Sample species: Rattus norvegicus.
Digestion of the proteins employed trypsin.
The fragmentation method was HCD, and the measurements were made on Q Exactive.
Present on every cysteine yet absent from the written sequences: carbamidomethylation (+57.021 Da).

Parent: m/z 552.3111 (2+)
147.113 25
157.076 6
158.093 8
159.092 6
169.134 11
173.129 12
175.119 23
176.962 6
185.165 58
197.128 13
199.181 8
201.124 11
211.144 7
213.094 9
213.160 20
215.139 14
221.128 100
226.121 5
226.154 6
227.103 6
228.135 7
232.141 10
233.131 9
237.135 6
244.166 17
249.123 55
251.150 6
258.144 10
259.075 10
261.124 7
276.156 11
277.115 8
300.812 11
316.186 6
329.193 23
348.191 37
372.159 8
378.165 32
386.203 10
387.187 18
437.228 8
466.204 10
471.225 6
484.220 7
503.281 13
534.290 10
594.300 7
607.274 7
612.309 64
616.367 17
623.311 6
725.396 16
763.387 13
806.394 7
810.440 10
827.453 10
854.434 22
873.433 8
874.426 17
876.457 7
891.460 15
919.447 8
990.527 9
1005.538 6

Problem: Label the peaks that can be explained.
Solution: a2 = 185.165 | y1 = 147.113 | b2 = 213.160 | y3-17 = 387.187 | y7-17 = 874.426 | y5 = 616.367 | y7 = 891.460 | y4 = 503.281 | y2 = 276.156 | y2-18 = 258.144 | y3-18 = 386.203 | y8 = 990.527 | y7-18(2+) = 437.228 | b4-17 = 471.225

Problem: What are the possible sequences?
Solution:
1) IVQM[Oxidation]LVQEK (secure)

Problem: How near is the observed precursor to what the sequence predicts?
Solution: The calculated value is m/z 552.3101, and the resulting error is +1.8 ppm.

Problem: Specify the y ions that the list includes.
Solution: y1, y2, y4, y5, y7 and y8.

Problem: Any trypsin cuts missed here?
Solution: Count: 0.